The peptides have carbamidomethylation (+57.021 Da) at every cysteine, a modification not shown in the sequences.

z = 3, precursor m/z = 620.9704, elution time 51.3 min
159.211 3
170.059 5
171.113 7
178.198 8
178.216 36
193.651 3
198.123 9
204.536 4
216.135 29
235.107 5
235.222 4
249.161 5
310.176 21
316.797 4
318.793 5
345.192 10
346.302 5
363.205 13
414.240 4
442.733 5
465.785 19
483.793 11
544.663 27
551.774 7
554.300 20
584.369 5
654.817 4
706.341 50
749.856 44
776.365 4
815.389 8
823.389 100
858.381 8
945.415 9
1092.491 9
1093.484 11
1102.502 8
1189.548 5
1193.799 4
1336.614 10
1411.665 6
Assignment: SKFSPENTRMEPFYK - 0.90
Molecular formula: C84H125N21O25S | Matched intensity: 56% | Observed mass: 1859.889 Da | Order not shown by the fragments: S1-K2, P5-E11, P12-F13, Y14-K15
Ion assignments:
198.123	b2-H2O
216.135	b2
235.107	internal-FS
310.176	y2
345.192	b3-H2O
363.205	b3
554.300	y4
706.341	y11^2
749.856	y12^2
776.365	b13^2
823.389	y13^2
1411.665	y11

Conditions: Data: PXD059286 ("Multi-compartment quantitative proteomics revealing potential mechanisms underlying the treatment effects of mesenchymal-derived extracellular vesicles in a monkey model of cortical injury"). The sample originates from Macaca mulatta. Sample conditions: material: depleted plasma; health: cortical injury of primary motor cortex; time: 14 days after injury (before second infusion). Peptides were produced with trypsin as the protease. Fragmentation was carried out by HCD, with Orbitrap Fusion Lumos as the instrument.